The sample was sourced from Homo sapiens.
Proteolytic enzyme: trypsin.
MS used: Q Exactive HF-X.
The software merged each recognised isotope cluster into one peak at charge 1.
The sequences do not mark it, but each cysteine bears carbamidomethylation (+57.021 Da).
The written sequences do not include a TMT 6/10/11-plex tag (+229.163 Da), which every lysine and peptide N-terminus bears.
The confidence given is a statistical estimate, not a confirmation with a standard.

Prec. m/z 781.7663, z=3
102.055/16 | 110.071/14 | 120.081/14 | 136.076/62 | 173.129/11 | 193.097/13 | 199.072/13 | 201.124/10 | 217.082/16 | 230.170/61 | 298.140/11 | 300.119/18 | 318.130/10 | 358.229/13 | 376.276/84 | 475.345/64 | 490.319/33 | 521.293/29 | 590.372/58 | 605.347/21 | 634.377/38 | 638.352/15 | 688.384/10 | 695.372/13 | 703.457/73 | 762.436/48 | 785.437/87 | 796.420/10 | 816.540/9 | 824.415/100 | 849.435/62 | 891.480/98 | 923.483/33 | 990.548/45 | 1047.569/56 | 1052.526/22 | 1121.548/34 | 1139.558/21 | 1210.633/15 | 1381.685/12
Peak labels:
y1 +K	376.276
y2 +V	475.345
y3 +D	590.372
y4 +L	703.457
y5 +I	816.540
b1 +Q	358.229
b2 +Y	521.293
b3 +L	634.377
b4 +Q	762.436
b5 +E	891.480
b6 +V	990.548
b7 +G	1047.569
b8 +Y	1210.633
internal TD-H2O	199.072
internal TD	217.082
internal TDT-H2O	300.119
internal TDT	318.130
imm. E	102.055
imm. Y	136.076
cleaved tag	230.170
Putative peptide: QYLQEVGYTDTILDVK 99%
Mods: only the fixed ones
Elemental formula: C101[13C]8H173N21[15N]2O33
Precursor mass error: -0.2 ppm
Explained intensity: 60%
Bond coverage: 13 of 15
Protein match: Striatin (STRN, O43815)